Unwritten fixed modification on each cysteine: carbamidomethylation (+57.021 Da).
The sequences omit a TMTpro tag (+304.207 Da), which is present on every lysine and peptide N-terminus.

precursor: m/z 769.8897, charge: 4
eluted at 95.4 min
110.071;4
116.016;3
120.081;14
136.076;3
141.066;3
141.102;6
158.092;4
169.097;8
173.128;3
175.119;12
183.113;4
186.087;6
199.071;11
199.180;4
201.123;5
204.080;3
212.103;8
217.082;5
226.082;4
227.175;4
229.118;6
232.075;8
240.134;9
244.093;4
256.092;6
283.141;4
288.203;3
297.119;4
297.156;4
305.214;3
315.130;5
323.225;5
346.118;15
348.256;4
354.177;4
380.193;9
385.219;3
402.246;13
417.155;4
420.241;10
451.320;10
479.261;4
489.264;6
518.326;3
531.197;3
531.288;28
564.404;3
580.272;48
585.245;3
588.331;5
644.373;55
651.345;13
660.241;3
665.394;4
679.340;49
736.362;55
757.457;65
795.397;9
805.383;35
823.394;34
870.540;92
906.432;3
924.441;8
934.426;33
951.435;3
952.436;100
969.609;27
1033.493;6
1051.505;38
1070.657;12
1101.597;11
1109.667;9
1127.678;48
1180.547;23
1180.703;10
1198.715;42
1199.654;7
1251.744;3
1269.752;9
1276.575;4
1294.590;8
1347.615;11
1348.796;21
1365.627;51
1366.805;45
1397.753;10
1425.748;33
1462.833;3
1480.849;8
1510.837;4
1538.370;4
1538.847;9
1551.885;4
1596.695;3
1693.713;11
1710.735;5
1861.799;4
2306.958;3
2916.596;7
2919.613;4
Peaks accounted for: 952.436: b6; 870.540: y7; 757.457: y6; 644.373: y5; 736.362: b4; 1365.627: b10; 679.340: b3; 1127.678: y10; 580.272: b2; 1366.805: y13; 1198.715: y11; 1051.505: b7; 805.383: b5-H2O; 823.394: b5; 934.426: b6-H2O; 531.288: y4; 969.609: y8; 1180.547: b8; 1348.796: y13-H2O; 346.118: internal NAC; 651.345: a3; 402.246: y3; 1070.657: y9; 175.119: y1; 199.071: internal SE-H2O; 1693.713: b13-NH3; 1347.615: b10-H2O; 420.241: b1; 1180.703: y11-H2O; 1269.752: y12; 795.397: a5; 1109.667: y10-H2O; 240.134: internal PAA; 1480.849: y14; 169.097: internal PA; 212.103: internal NP; 232.075: internal AC; 924.441: a6; 1294.590: b9; 141.102: internal PA-CO; 186.087: internal NA; 229.118: internal EV; 1033.493: b7-H2O; 1710.735: b13; 201.123: internal TV; 217.082: internal SE; 315.130: internal ENA; 199.180: internal IL-CO; 297.119: internal ENA-H2O; 1551.885: y15; 283.141: internal ANP; 1276.575: b9-H2O; 158.092: y1-NH3; 244.093: internal EN; 354.177: internal ANPA; 226.082: internal EN-H2O; 417.155: internal NACA; 297.156: internal PAAG; 183.113: internal TV-H2O; 227.175: internal IL; 1861.799: b15-NH3; 288.203: y2; 204.080: internal AC-CO; 1251.744: y12-H2O; 385.219: y3-NH3; 1462.833: y14-H2O; 305.214: tag ion; 173.128: internal TV-CO; 1596.695: b12
Match: DCVGSEVENACANPAAGTVILLENLR (99%)
Chemical formula: C122[13C]7H215N35[15N]2O45S2
Calculated monoisotopic mass: 3075.5290 Da
Precursor mass error: +0.2 ppm
Intensity explained: 86%
Bond coverage: 25 of 25
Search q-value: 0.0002
Measured neutral mass: 3075.530 Da
Residues the ladder does not order: none

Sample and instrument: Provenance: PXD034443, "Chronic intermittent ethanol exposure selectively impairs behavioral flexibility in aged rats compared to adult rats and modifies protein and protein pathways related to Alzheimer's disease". Sample organism: Rattus norvegicus. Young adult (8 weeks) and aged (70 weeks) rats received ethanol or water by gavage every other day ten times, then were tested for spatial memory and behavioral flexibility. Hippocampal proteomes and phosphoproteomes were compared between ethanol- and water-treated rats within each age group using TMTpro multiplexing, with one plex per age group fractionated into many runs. Sample conditions: material: hippocampus; time: aged (70 weeks old at start); tmt mix: ethanol gavage and water gavage rats; fraction: 22. Peptides were generated by digestion with trypsin. Instrument for these spectra: Q Exactive HF.